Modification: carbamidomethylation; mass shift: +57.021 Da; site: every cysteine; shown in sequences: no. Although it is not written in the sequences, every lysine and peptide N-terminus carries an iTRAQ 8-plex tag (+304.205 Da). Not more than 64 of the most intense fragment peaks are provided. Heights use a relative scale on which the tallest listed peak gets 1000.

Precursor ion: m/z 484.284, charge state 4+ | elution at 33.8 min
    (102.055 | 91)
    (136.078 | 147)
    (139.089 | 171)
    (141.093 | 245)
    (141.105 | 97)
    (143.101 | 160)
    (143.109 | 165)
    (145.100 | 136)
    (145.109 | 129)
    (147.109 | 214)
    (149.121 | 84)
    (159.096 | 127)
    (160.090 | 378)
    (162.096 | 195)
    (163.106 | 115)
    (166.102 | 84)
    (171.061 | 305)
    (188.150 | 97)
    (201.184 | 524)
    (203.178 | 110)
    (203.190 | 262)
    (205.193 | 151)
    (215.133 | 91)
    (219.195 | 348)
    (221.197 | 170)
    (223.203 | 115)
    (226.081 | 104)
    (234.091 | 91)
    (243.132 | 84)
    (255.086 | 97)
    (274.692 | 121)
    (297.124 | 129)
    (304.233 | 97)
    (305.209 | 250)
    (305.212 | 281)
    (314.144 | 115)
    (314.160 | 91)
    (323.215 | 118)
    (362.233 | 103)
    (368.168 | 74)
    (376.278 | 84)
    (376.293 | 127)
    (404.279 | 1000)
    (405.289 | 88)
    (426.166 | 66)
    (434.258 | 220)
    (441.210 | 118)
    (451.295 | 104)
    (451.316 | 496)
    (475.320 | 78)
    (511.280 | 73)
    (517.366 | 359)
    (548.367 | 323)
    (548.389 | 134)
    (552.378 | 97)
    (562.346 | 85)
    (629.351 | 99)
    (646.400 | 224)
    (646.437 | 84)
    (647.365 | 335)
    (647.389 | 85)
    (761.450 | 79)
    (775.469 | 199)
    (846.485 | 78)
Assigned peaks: 451.316 is y1 +K; 548.367 is y2 +P; 274.692 is y2^2; 404.279 is b1 +V; 517.366 is b2 +L; 646.400 is b3 +E; 846.485 is b5 +EA; 314.144 is int(ANQ); 102.055 is imm. E; 305.212 is whole tag
Peptide matches:
* VLEEANQAINPK (confident, 99%)
Modified residues: only the fixed ones
Bond coverage: 6 of 11
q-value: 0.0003
Source protein: Probable ATP-dependent RNA helicase DDX17 (Ddx17, Q501J6)
Taxon: Mus musculus
Precursor neutral mass: 1933.107 Da
Residues whose order the peaks leave open: E4-A5, N6-N10

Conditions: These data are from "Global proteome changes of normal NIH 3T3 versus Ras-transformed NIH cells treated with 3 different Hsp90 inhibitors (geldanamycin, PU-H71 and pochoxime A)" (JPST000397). The sample under study is from Mus musculus. Conditions of this sample: material: cultured fibroblast cells; time: 24 h treatment; medium: DMEM with 10% fetal bovine serum; mixed in run: normal NIH-3T3 and Ras-transformed NIH-3T3 cells treated with vehicle (DMSO), geldanamycin, PU-H71 or pochoxime A. Enzymatic digestion was performed using trypsin. Mass spectrometer used: TripleTOF 5600.